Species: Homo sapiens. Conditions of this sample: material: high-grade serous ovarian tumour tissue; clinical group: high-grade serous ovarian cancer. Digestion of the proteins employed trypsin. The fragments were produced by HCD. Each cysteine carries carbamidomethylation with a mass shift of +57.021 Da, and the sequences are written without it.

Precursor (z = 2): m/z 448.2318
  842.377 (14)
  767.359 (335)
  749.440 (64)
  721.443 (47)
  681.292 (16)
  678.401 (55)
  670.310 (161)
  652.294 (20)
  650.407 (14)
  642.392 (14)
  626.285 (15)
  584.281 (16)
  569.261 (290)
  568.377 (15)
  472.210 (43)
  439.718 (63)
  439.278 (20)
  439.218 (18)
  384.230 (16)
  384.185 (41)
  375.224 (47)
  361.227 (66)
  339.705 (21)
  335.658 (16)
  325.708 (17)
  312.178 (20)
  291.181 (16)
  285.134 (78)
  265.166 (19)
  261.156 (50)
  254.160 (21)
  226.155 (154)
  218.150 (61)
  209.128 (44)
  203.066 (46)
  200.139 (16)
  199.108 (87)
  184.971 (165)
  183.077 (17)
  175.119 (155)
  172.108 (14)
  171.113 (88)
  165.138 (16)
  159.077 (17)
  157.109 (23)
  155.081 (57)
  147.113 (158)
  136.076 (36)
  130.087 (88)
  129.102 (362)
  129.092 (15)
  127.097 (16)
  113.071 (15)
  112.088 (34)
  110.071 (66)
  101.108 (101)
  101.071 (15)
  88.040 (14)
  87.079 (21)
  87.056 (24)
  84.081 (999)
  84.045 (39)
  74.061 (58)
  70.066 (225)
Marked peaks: {"175.119": "y1 +R", "312.178": "y2 +H", "472.210": "y3 +C", "569.261": "y4 +P", "285.134": "y4^2", "670.310": "y5 +T", "335.658": "y5^2", "767.359": "y6 +P", "384.185": "y6^2", "226.155": "b2 +KP", "584.281": "b5 +TPC", "157.109": "y1-H2O", "652.294": "y5-H2O", "209.128": "b2-NH3", "101.108": "a1", "439.718": "p-NH3^2", "70.066": "P immonium", "74.061": "T immonium", "84.081": "K-NH3 immonium", "110.071": "H immonium", "112.088": "R-NH3 immonium"}
Putative peptide: KPTPCHR (99%)
Modifications: only the fixed ones; Elemental formula: C37H62N14O10S; Calculated mass: 894.4494 Da; Precursor error: -0.4 ppm; Cleavages seen: 6 of 6; From protein: Protein disulfide isomerase CRELD2 (CRELD2, Q6UXH1); Taxon: Homo sapiens; Neutral mass: 894.449 Da